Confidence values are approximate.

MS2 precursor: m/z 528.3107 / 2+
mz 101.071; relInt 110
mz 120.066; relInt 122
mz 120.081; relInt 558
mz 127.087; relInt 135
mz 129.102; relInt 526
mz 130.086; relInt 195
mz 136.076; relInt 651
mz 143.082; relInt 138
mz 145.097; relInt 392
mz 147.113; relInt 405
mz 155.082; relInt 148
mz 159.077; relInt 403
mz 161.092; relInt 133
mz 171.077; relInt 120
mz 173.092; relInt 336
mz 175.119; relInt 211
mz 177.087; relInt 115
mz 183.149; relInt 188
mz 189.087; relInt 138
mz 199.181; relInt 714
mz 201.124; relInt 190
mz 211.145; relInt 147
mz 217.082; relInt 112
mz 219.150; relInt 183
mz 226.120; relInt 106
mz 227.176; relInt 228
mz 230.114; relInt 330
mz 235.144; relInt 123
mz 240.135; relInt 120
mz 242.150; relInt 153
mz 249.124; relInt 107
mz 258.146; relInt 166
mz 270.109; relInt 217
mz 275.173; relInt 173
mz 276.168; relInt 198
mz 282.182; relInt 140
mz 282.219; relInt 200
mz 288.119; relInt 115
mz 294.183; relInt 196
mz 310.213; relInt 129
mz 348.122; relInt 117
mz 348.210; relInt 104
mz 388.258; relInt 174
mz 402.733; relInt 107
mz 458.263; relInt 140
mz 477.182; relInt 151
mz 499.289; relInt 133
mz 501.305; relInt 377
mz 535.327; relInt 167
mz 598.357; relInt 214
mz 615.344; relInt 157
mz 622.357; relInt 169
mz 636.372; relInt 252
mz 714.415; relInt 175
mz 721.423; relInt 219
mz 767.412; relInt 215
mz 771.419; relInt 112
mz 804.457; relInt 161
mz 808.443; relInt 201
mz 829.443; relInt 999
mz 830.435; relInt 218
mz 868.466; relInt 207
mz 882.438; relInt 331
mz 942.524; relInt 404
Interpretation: ILDVNPSGIK 0.99
Mods: none; Chemical formula: C47H82N12O15; Calculated monoisotopic mass: 1054.6023 Da; Explained intensity: 32%; Precursor neutral mass: 1054.607 Da
Interpreted peaks:
129.102	y1-H2O
130.086	y1-NH3
147.113	y1
199.181	a2
227.176	b2
240.135	int SGI-H2O
242.150	y5-H2O(2+)
258.146	int SGI
501.305	y5
615.344	y6
714.415	y7
829.443	y8
942.524	y9

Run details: Digestion: trypsin. The spectra were recorded on Orbitrap Fusion Lumos.